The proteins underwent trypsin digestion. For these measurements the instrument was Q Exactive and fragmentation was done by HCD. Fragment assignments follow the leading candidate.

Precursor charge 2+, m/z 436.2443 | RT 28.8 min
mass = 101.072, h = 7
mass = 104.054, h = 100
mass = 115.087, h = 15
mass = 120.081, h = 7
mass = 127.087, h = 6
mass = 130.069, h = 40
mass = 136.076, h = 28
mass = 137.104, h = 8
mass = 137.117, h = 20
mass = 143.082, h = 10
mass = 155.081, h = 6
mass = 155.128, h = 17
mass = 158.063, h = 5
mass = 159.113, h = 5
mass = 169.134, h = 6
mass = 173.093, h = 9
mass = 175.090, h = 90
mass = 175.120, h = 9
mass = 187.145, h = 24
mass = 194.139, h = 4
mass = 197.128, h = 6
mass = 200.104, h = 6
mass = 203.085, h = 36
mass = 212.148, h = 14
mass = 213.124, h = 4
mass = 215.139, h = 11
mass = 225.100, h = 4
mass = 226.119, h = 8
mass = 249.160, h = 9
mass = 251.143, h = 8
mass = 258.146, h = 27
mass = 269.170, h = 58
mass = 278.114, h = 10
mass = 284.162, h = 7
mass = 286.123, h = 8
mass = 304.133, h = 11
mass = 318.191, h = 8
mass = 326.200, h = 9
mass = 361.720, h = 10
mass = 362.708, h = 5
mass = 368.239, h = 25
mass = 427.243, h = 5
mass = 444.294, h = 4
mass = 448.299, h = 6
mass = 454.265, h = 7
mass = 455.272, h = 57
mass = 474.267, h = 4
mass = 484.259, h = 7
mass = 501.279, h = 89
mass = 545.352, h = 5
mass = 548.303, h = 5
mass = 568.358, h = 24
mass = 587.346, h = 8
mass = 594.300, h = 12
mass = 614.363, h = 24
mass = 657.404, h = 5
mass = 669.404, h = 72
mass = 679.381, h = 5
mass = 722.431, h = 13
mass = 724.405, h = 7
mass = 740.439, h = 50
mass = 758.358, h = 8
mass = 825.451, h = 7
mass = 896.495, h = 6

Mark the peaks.
155.13 [y1] | 212.15 [y2] | 269.17 [y3] | 368.24 [y4] | 455.27 [y5] | 568.36 [y6] | 669.40 [y7] | 740.44 [y8] | 203.09 [b2] | 304.13 [b3] | 137.12 [y1-H2O] | 194.14 [y2-H2O] | 326.20 [y7-H2O²⁺] | 722.43 [y8-H2O] | 361.72 [y8-H2O²⁺] | 286.12 [b3-H2O] | 175.09 [a2] | 427.24 [prec-H2O²⁺] | 155.08 [internal-AT-H2O] | 173.09 [internal-AT] | 187.15 [internal-TL-CO] | 197.13 [internal-TL-H2O] | 215.14 [internal-TL] | 104.05 [imm M]

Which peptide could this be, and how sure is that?
MATLSVGGK(+8.01) 99%